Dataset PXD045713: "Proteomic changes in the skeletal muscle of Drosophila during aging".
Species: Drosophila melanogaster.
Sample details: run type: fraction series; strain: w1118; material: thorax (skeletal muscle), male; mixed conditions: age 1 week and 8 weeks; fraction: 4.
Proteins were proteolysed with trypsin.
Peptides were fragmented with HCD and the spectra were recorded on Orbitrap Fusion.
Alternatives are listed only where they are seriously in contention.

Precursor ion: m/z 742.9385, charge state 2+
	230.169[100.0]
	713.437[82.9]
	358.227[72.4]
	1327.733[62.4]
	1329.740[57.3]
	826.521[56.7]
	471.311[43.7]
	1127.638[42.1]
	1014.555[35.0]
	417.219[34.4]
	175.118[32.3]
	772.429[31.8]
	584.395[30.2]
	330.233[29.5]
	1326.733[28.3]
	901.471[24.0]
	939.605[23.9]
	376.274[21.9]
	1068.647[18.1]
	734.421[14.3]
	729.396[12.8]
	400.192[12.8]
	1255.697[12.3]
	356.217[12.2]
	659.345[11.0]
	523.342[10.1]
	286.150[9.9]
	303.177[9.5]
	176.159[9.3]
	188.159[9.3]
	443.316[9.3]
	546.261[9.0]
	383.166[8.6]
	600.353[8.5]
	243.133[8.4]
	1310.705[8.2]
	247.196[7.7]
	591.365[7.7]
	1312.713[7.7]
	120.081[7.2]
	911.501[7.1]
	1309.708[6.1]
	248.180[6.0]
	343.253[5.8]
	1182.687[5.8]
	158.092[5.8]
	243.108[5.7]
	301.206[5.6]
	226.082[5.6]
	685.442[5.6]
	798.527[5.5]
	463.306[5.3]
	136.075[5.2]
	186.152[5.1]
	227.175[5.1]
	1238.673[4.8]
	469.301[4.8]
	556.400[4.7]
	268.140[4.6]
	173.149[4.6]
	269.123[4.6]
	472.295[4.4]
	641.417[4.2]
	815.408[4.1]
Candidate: [TMT6plex]-QLLELLENQR - 90%
Mods: a TMT 6/10/11-plex tag on the N-terminus
Chemical formula: C62[13C]4H114N17[15N]O20
Precursor mass error: +4.2 ppm
Share of listed intensity explained: 69%
Backbone bonds with an ion: 9 of 9
From protein: Karst, isoform E (kst, A8JNJ6)
Measured neutral mass: 1483.862 Da
Residues the ladder does not order: none
What each peak is: 158.09 -> y1-NH3+; 175.12 -> y1+; 227.18 -> int. LL; 230.17 -> tag ion; 243.11 -> int. NQ; 243.13 -> int. LE; 286.15 -> y2-NH3+; 303.18 -> y2+; 330.23 -> a1+; 356.22 -> int. LLE; 358.23 -> b1+; 400.19 -> y3-NH3+; 417.22 -> y3+; 443.32 -> a2+; 469.30 -> int. LLEL; 471.31 -> b2+; 546.26 -> y4+; 556.40 -> a3+; 584.40 -> b3+; 659.35 -> y5+; 685.44 -> a4+; 713.44 -> b4+; 734.42 -> p-NH3++; 772.43 -> y6+; 798.53 -> a5+; 826.52 -> b5+; 901.47 -> y7+; 939.61 -> b6+; 1014.56 -> y8+; 1068.65 -> b7+; 1127.64 -> y9+; 1182.69 -> b8+